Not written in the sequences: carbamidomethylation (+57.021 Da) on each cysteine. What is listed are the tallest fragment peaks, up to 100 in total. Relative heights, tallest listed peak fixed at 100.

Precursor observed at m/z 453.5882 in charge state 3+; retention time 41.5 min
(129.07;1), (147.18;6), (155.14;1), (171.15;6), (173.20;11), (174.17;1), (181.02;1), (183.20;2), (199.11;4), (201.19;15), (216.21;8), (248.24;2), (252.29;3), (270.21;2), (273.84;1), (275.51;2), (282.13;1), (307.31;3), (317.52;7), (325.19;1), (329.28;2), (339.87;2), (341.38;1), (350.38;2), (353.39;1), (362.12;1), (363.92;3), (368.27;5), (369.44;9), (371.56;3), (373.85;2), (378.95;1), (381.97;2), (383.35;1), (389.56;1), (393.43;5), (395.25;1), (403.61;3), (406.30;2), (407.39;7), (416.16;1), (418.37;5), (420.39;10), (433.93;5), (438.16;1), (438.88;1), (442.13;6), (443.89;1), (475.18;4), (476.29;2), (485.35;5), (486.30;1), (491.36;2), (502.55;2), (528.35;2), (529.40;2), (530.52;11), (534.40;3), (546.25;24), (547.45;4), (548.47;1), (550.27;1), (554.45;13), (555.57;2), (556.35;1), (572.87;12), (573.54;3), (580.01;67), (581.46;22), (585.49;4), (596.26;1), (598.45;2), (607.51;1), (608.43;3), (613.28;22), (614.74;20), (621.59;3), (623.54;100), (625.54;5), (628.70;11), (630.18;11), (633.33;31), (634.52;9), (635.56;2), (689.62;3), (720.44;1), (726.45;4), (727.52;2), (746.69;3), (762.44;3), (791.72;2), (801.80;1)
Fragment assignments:
m/z 147.18: y1+
m/z 546.25: y4+
m/z 633.33: y5+
m/z 580.01: y9++
m/z 201.19: b2+
m/z 613.28: b5+
m/z 726.45: b6+
m/z 173.20: a2+
m/z 270.21: a3+
m/z 634.52: y5+ iso1
m/z 727.52: b6+ iso1
Interpretation: SLPEWLSDRKK - 0.90 or ISVREPMQTGIK - 0.05
More than one peptide fits the precursor and some of the fragments.
Modifications: none
Monoisotopic mass: 1357.7354 Da
Mass error: +5.4 ppm
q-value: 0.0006
Protein: Nucleolar protein 10 (Nol10, Q5RJG1)
Taxon: Mus musculus
Precursor neutral mass: 1357.743 Da
Residues whose order the peaks leave open: S1-L2, P3-W5, D8-K10

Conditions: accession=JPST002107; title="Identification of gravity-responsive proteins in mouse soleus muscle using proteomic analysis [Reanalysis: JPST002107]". Organism of origin: Mus musculus. The sample: strain: C57BL/6J; material: soleus muscle; treatment: spaceflight. Proteolysis was carried out with trypsin. Measured on LTQ Orbitrap Elite. Fragment m/z values are accurate only to about 0.5.